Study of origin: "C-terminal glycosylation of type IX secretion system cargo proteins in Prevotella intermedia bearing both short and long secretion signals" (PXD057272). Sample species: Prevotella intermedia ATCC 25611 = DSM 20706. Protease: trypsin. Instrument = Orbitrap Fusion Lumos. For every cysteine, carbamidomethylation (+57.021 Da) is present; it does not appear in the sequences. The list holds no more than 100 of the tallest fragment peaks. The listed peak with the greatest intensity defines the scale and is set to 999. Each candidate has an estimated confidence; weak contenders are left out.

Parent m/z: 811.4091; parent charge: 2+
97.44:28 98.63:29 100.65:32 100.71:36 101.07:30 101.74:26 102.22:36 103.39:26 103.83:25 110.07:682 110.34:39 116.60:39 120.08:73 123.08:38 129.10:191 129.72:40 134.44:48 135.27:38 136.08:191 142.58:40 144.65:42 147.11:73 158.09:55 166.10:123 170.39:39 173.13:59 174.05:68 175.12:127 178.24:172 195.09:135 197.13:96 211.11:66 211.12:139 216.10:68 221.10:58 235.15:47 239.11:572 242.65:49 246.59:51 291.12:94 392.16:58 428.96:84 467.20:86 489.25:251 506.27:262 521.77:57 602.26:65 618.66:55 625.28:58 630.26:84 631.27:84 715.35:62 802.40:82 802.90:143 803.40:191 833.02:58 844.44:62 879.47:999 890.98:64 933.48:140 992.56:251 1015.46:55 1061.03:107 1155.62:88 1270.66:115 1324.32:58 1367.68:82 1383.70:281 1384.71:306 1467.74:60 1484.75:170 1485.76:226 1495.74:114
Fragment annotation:
- imm. H, 110.07
- imm. F, 120.08
- imm. Y, 136.08
- y1-NH3+, 158.09
- y1+, 175.12
- a2+, 211.12
- int TN, 216.10
- b2-H2O+, 221.10
- b2+, 239.11
- int NNY, 392.16
- b4+, 467.20
- y4-NH3+, 489.25
- y4+, 506.27
- b5+, 630.26
- b12-H2O++, 715.35
- precursor-H2O++, 802.40
- precursor-NH3++, 802.90
- precursor-NH3++ M+1, 803.40
- y7+, 879.47
- y8+, 992.56
- y9+, 1155.62
- y11+, 1383.70
- y11+ M+1, 1384.71
- y12-NH3+, 1467.74
- y12+, 1484.75
- y12+ M+1, 1485.76
Interpretation: HTNNYLPYIPSFR
Reliability: almost certain, 99%
Other possibilities: none found
Modifications: none
Formula: C76H108N20O20
Calculated monoisotopic mass: 1620.8049 Da
Mass error: -0.8 ppm
Cleavages seen: 7 of 12
Residues whose order the peaks leave open: P7-I9, P10-F12